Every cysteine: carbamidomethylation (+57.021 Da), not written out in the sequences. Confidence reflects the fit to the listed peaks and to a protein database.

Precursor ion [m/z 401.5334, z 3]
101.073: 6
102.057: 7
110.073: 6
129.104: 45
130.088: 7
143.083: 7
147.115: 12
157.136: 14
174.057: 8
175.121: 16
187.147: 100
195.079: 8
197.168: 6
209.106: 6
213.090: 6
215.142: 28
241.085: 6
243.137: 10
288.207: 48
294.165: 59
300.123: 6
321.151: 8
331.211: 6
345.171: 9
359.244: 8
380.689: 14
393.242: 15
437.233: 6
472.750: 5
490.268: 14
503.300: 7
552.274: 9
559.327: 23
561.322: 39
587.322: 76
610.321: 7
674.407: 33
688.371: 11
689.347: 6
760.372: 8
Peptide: EEAIAHFEEK
Estimated confidence: 90%
Modified residues: none
Formula: C53H79N13O19
Precursor error: +14.0 ppm
Protein: Polyribonucleotide nucleotidyltransferase (pnp, A0A7Z8CYB3)
Species: Carnobacterium divergens
Observed mass: 1201.578 Da
Order taken from the database: F7-E9
Interpreted peaks: 102.06 a1, 110.07 immonium H, 129.10 y1-18, 130.09 y1-17, 147.12 y1, 241.09 b2-18, 345.17 y5^2+, 380.69 y6^2+, 437.23 y7^2+, 472.75 y8^2+, 552.27 y4, 760.37 y6

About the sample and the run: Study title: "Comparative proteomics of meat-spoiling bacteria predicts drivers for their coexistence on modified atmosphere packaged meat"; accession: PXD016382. Conditions of this sample: material: bacterial cells; medium: meat simulation medium; time: exponential growth phase. Protease for the digest: trypsin. Fragment spectra were generated by HCD and measured on Q Exactive HF-X.